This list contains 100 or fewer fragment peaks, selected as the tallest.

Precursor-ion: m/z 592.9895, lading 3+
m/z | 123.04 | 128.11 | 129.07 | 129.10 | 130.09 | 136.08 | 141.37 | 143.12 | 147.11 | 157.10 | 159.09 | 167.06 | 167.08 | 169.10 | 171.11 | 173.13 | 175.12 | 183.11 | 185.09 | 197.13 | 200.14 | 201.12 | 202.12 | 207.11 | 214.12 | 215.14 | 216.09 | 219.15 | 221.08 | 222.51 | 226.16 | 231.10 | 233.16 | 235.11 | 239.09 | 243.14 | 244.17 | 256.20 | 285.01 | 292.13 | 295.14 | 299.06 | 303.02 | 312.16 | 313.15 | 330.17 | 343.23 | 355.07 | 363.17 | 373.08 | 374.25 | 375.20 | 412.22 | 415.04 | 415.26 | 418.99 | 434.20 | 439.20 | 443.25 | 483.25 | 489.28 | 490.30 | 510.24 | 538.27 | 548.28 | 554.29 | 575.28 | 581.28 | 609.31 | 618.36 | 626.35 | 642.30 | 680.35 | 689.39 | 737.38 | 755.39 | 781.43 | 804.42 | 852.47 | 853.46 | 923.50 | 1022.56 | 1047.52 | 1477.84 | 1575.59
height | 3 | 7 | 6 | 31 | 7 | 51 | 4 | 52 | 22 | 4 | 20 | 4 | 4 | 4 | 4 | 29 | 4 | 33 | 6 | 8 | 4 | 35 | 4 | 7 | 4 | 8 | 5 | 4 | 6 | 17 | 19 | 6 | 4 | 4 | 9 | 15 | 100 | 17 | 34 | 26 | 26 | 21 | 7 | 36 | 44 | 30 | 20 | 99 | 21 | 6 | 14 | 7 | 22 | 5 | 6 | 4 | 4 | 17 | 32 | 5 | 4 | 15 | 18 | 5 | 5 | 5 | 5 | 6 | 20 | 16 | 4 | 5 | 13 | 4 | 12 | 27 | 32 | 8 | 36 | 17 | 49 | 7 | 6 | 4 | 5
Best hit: VTELPSQVAAYQFVPK - confident
Modifications: none; Elemental formula: C83H129N19O24; Theoretical neutral mass: 1775.9458 Da; Precursor mass error: +0.5 ppm; Matched intensity: 67%; Bond coverage: 12 of 15; Protein match: NmrA-like domain-containing protein (BJF96_g10301, A0AA44W7I1); Observed mass: 1775.947 Da
Assignments:
244.17,y2
143.12,internal VA-CO
136.08,imm(Y)
923.50,y8
313.15,internal PSQ
312.16,b3-H2O
852.47,y7
201.12,b2
183.11,b2-H2O
443.25,b4
781.43,y6
129.10,y1-H2O
330.17,b3
173.13,a2
755.39,b7
292.13,internal YQ
295.14,internal PSQ-H2O
412.22,internal PSQV
147.11,y1
363.17,internal AYQ
343.23,y3
226.16,y2-H2O
439.20,internal YQF
618.36,y5
490.30,y4
243.14,internal EL
737.38,b7-H2O
197.13,internal VP
215.14,internal EL-CO
375.20,internal QFV
130.09,y1-NH3
207.11,internal AY-CO
1022.56,y9
185.09,internal PS
231.10,internal TE
554.29,internal PSQVAA
538.27,internal YQFV
171.11,internal VA
157.10,internal PS-CO
434.20,internal AAYQ
235.11,internal AY
167.08,internal PS-H2O

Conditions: The sample under study is from Verticillium dahliae JR2. Sample details: strain: JR2; material: mycelium; medium: simulated xylem medium; time: 2 days; extract: GFP pull-down eluate. Enzyme used for proteolysis: trypsin. The measurements were made on Q Exactive HF. These are deconvoluted peaks, so an ion of higher charge, the precursor included, can appear at its 1+ m/z.